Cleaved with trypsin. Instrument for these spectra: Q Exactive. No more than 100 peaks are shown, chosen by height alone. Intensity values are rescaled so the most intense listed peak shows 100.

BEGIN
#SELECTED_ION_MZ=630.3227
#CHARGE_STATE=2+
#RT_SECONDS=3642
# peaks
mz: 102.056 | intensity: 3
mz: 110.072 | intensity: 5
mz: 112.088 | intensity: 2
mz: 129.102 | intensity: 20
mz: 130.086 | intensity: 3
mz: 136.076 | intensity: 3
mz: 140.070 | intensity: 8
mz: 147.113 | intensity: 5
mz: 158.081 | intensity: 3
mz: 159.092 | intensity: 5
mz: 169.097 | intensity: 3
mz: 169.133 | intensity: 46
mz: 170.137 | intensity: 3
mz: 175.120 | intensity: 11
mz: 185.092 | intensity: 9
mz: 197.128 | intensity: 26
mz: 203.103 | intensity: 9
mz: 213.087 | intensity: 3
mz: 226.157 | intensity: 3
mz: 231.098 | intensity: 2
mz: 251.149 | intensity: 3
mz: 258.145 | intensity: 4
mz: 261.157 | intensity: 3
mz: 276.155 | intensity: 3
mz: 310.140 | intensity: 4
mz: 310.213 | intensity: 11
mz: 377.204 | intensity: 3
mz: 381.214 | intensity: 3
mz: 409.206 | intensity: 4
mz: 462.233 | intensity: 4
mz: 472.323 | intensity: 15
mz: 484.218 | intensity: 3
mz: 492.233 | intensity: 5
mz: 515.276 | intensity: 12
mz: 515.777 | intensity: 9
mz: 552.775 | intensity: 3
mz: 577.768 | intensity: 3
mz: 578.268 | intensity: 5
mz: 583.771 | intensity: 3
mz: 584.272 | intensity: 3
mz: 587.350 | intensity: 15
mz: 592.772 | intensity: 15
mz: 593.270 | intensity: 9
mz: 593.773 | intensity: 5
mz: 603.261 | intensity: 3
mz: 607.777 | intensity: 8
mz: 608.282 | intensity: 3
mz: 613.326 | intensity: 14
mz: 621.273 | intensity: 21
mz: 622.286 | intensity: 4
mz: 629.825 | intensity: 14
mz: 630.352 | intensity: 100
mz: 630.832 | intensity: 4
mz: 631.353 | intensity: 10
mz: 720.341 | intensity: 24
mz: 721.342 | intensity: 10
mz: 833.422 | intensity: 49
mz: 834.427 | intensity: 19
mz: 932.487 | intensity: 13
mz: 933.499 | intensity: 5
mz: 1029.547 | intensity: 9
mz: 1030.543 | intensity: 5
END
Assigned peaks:
| m/z | ion |
|---|---|
| 833.422 | y7 |
| 169.133 | internal PV-CO |
| 197.128 | internal PV |
| 720.341 | y6 |
| 621.273 | y5 |
| 129.102 | y1-H2O |
| 834.427 | y7 13C |
| 932.487 | y8 |
| 515.276 | y9^2+ |
| 310.213 | internal PVL |
| 721.342 | y6 13C |
| 515.777 | y9^2+ 13C |
| 203.103 | a2 |
| 1029.547 | y9 |
| 147.113 | y1 |
| 492.233 | y4 |
| 1030.543 | y9 13C |
| 933.499 | y8 13C |
| 310.140 | b3-H2O |
| 258.145 | y2-H2O |
| 409.206 | b4-H2O |
| 276.155 | y2 |
| 170.137 | internal PV-CO 13C |
| 603.261 | y5-H2O |
| 377.204 | y3 |
| 213.087 | b2-H2O |
| 130.086 | y1-NH3 |
| 102.056 | a1 |
| 231.098 | b2 |
Candidates:
  ETPVLVEDTEK (0.99)
Monoisotopic mass: 1258.6293 Da | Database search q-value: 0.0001 | Observed mass: 1258.631 Da